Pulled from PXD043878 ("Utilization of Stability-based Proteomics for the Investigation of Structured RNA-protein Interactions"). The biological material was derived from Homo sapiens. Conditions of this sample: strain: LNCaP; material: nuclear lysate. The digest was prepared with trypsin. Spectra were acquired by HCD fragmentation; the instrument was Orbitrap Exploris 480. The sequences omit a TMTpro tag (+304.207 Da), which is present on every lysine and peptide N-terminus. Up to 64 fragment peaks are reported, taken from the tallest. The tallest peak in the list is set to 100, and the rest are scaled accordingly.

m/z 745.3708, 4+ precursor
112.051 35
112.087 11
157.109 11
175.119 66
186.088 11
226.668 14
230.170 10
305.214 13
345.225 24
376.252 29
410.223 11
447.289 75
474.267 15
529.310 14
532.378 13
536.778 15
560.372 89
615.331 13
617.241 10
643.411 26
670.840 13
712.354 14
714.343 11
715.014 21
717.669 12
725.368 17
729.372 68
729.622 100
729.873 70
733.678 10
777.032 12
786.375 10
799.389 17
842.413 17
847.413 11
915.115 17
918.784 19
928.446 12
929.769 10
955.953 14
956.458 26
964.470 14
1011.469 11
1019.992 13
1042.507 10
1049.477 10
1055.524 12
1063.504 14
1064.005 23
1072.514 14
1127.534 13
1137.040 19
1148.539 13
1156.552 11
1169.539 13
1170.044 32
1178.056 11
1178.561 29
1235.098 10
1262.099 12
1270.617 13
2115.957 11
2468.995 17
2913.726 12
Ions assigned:
  112.09 imm R-NH3
  157.11 y1-H2O
  175.12 y1
  305.21 whole tag
  345.23 y3
  376.25 b1
  410.22 y10+++
  447.29 b2
  474.27 y4
  532.38 a3
  536.78 y9++
  560.37 b3
  643.41 b4-CH4SO
  670.84 y11-NH3++
  715.01 y18+++
  729.37 precursor-CH4SO++++
  729.62 precursor-CH4SO++++ iso1
  729.87 precursor-CH4SO++++ iso2
  799.39 y13-NH3++
  955.95 y16-NH3++
  956.46 y16-NH3++ iso1
  964.47 y16++
  1019.99 y17-NH3++
  1055.52 y9-NH3
  1063.50 y18-NH3++
  1064.01 y18-NH3++ iso1
  1127.53 y19-H2O++
Top candidate: AALM[Oxidation]ESQGQQQEERGQQEREVAR
Certainty: 90%
Alternatives: n/a
Modifications: oxidation on M4; Theoretical neutral mass: 2977.4596 Da; Mass error: -1.9 ppm; Explained intensity: 61%; Cleavages seen: 10 of 22; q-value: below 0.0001; Protein match: Nuclear mitotic apparatus protein 1 (NUMA1, Q14980)